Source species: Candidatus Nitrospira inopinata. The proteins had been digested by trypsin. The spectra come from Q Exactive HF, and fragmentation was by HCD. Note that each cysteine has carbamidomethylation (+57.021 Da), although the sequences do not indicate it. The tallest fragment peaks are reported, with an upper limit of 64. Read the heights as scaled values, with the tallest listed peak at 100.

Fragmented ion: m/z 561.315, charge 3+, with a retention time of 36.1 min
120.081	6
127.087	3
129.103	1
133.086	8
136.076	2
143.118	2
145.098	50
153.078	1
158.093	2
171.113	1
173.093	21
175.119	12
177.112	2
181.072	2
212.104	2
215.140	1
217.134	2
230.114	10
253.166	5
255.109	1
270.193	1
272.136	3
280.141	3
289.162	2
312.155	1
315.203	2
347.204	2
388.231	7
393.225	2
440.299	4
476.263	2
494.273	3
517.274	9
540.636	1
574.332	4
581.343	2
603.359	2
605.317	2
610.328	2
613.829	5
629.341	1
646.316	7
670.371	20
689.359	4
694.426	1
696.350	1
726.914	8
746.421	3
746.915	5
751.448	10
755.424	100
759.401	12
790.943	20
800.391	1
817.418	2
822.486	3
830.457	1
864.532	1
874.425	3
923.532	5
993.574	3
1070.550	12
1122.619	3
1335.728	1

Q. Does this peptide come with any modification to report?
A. No modification to report.

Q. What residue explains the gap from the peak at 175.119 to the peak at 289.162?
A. Observed difference: 114.043. Matching residue: asparagine (N). Residue mass: 114.043.

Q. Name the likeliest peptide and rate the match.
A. TAGLLRPVDLEEVNR
Match probability: 0.99

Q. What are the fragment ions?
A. [(143.118, "GL-CO internal"), (145.098, "a2+"), (158.093, "y1-NH3+"), (171.113, "GL internal"), (173.093, "b2+"), (175.119, "y1+"), (212.104, "b3-H2O+"), (230.114, "b3+"), (270.193, "LR internal"), (272.136, "y2-NH3+"), (289.162, "y2+"), (312.155, "PVD internal"), (388.231, "y3+"), (440.299, "GLLR internal"), (517.274, "y4+"), (574.332, "b11-H2O++"), (605.317, "y10-NH3++"), (613.829, "y10++"), (646.316, "y5+"), (670.371, "y11++"), (726.914, "y12++"), (746.421, "y13-H2O++"), (746.915, "y13-NH3++"), (755.424, "y13++"), (759.401, "y6+"), (790.943, "y14++"), (874.425, "y7+"), (923.532, "b9+"), (1070.550, "y9+")]

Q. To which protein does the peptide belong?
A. ABC transporter, periplasmic binding component, Fe3+ transport system (fbpA, A0A0S4KUN7), residues 109 to 123.

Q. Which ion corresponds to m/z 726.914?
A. m/z 726.914 is y12++: the last 12 residues (LLRPVDLEEVNR), charge 2+.

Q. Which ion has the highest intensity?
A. It is y13++ at m/z 755.424: the last 13 residues (GLLRPVDLEEVNR), charge 2+.